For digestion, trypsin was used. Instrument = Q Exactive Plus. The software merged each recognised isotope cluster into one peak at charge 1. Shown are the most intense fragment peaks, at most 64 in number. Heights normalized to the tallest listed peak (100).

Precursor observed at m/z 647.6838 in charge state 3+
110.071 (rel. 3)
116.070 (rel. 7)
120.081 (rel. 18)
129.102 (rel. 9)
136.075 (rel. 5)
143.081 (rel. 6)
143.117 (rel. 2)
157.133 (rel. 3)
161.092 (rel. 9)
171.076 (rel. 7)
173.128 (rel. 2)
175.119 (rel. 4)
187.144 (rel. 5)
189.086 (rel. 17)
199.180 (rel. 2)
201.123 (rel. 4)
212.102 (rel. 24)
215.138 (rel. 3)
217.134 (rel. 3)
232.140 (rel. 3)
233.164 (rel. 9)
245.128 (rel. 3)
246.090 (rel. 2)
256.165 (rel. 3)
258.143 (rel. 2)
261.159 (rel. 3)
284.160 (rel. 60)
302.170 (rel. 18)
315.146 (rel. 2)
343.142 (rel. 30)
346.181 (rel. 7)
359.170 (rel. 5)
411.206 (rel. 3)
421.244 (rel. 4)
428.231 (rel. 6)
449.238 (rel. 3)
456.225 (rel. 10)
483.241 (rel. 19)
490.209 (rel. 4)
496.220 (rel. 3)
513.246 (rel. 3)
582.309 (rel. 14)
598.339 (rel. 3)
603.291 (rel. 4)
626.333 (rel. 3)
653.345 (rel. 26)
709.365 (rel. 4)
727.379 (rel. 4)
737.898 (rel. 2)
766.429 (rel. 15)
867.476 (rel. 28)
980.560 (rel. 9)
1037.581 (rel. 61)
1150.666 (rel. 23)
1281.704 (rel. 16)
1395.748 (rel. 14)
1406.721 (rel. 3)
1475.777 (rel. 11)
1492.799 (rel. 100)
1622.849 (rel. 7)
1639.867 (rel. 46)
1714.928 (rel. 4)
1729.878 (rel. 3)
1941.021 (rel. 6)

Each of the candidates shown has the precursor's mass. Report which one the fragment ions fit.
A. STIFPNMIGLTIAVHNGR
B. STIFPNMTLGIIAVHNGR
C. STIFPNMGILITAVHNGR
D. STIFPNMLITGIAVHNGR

A

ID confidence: 0.99
Peak identities: Imm-H = 110.071; Imm-F = 120.081; a2 = 161.092; b2-H2O = 171.076; y1 = 175.119; internal-TI-CO = 187.144; b2 = 189.086; internal-PN = 212.102; internal-TI = 215.138; internal-FP-CO = 217.134; y2 = 232.140; internal-IF-CO = 233.164; internal-FP = 245.128; internal-NM = 246.090; internal-IF = 261.159; b3-H2O = 284.160; b3 = 302.170; internal-PNM = 343.142; y3 = 346.181; internal-FPN = 359.170; a4 = 421.244; b4 = 449.238; internal-PNMI = 456.225; y4 = 483.241; internal-FPNM = 490.209; internal-PNMIG = 513.246; y5 = 582.309; internal-PNMIGL = 626.333; y6 = 653.345; y14-H2O++ = 737.898; y7 = 766.429; y8 = 867.476; y9 = 980.560; y10 = 1037.581; y11 = 1150.666; y12 = 1281.704; y13 = 1395.748; y14-NH3 = 1475.777; y14 = 1492.799; y15-NH3 = 1622.849; y15 = 1639.867; precursor = 1941.021